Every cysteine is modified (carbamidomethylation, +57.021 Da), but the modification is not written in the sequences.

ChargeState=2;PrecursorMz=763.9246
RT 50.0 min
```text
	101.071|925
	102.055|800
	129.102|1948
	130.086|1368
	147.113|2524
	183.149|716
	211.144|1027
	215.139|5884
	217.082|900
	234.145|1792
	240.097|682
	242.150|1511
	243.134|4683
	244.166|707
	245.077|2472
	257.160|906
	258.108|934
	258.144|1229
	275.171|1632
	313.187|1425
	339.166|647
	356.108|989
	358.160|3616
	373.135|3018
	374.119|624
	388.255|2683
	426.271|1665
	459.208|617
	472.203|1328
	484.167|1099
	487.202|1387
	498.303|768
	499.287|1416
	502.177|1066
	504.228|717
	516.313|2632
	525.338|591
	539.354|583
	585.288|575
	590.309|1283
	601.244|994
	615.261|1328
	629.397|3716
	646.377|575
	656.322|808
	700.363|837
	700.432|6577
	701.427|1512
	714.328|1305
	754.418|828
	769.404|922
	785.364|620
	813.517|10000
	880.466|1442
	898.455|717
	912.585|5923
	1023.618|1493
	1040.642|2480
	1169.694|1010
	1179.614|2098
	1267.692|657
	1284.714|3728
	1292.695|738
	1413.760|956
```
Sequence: IEDEQVLALQLQK (prob. 99%)
Mods: none
Calculated mass: 1525.8352 Da
Cleavages seen: 12 of 12
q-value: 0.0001
Protein: Myosin-6 (MYH6, P13533)
Precursor neutral mass: 1525.835 Da
Residues the ladder does not order: none
What each peak is:
  101.071 Q immonium
  102.055 E immonium
  129.102 y1-H2O
  130.086 y1-NH3
  147.113 y1
  215.139 a2
  217.082 internal ED-CO
  240.097 internal EQ-H2O
  242.150 internal LQ
  243.134 b2
  245.077 internal ED
  257.160 y2-H2O
  258.108 internal EQ
  258.144 y2-NH3
  275.171 y2
  313.187 internal ALQ
  356.108 internal EDE-H2O
  358.160 b3
  373.135 internal DEQ
  374.119 internal EDE
  388.255 y3
  426.271 internal LALQ
  459.208 a4
  472.203 internal DEQV
  487.202 b4
  498.303 y4-H2O
  499.287 y4-NH3
  502.177 internal EDEQ
  516.313 y4
  615.261 b5
  629.397 y5
  700.432 y6
  714.328 b6
  813.517 y7
  898.455 b8
  912.585 y8
  1023.618 y9-NH3
  1040.642 y9
  1169.694 y10
  1267.692 y11-NH3
  1284.714 y11
  1413.760 y12

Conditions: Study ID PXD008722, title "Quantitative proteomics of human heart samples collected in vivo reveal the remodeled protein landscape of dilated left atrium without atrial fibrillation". organism=Homo sapiens. Experimental condition: material: right atrium biopsy; clinical group: mitral valve regurgitation; fraction: 4. Digest: trypsin. The mass spectrometer used was Q Exactive, with HCD as the fragmentation method.